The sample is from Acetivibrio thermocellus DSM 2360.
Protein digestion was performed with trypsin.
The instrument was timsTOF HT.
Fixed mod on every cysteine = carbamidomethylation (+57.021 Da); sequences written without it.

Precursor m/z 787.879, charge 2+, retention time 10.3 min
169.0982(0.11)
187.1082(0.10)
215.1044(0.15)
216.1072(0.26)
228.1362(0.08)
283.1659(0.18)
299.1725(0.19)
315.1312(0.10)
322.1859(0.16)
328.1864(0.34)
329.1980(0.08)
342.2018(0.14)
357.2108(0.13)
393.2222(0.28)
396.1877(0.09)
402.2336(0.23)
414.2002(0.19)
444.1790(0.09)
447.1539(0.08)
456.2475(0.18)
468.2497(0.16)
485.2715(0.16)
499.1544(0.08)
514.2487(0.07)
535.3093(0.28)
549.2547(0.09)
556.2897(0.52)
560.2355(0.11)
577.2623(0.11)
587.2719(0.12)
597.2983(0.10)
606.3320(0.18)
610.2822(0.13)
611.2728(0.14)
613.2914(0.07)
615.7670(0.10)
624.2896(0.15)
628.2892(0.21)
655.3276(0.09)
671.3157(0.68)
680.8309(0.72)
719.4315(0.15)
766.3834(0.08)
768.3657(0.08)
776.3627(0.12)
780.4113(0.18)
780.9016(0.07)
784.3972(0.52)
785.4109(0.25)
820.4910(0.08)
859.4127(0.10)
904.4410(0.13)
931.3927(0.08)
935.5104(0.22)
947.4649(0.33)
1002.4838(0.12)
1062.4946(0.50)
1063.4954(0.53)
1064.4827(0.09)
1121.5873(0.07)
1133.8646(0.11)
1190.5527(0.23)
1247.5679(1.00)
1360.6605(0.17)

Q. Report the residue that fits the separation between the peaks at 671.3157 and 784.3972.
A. They sit 113.0815 apart, and that matches leucine or isoleucine (L/I) (residue mass 113.0841).

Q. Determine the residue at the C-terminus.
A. R (arginine).

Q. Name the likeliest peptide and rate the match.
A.
* N(deam)VIGQDYLDYAFR: firm, 99%

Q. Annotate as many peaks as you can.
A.
* 1247.5679 = y10
* 680.8309 = y11++
* 671.3157 = y5
* 1063.4954 = y8 isotope
* 556.2897 = y4
* 784.3972 = y6
* 1062.4946 = y8
* 328.1864 = b3
* 947.4649 = y7
* 393.2222 = y3
* 1190.5527 = y9
* 628.2892 = b6
* 299.1725 = int. IGQ
* 414.2002 = int. IGQD
* 1360.6605 = y11
* 322.1859 = y2
* 215.1044 = b2
* 624.2896 = y10++
* 611.2728 = b6-NH3
* 904.4410 = b8
* 610.2822 = b6-H2O
* 587.2719 = y9-NH3++
* 187.1082 = a2
* 615.7670 = y10-NH3++
* 766.3834 = y6-H2O

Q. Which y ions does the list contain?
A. y2, y3, y4, y5, y6, y7, y8, y9, y10 and y11.

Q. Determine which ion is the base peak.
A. The peak at m/z 1247.5679 is y10: the last 10 residues (GQDYLDYAFR), charge 1+.

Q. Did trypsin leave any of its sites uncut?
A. No missed sites.